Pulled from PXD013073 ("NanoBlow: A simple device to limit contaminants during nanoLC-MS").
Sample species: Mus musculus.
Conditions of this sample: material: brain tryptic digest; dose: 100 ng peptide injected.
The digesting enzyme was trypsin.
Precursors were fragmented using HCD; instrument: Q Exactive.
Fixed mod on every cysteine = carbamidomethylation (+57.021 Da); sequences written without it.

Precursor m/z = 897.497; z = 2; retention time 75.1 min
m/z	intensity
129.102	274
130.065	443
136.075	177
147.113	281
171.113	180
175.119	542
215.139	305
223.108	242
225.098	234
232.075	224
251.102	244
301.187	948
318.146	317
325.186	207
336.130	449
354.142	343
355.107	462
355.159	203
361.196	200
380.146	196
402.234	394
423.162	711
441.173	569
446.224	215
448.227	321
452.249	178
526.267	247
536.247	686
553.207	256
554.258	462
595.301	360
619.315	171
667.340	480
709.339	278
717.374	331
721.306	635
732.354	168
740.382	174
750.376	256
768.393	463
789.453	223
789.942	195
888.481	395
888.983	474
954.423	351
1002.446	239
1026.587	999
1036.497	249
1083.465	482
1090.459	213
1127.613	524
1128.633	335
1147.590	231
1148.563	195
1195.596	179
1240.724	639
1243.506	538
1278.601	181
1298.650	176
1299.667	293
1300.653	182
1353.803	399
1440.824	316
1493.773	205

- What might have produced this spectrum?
  ESHSILTPLVSLDTPGK
Assignment confidence: 99%
Lower-ranked matches: none in contention

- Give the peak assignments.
  129.102 is y1-18 | 147.113 is y1 | 215.139 is internal LT | 225.098 is internal SH | 301.187 is y3 | 336.130 is b3-18 | 354.142 is b3 | 402.234 is y4 | 423.162 is b4-18 | 441.173 is b4 | 536.247 is b5-18 | 554.258 is b5 | 667.340 is b6 | 717.374 is y7 | 750.376 is b7-18 | 768.393 is b7 | 789.453 is y15^2 | 888.481 is prec-18^2 | 888.983 is prec-17^2 | 1026.587 is y10 | 1127.613 is y11 | 1240.724 is y12 | 1353.803 is y13 | 1440.824 is y14 | 1493.773 is b14

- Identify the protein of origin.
  Glyoxalase domain-containing protein 4 (Glod4, Q9CPV4), residues 221 to 237.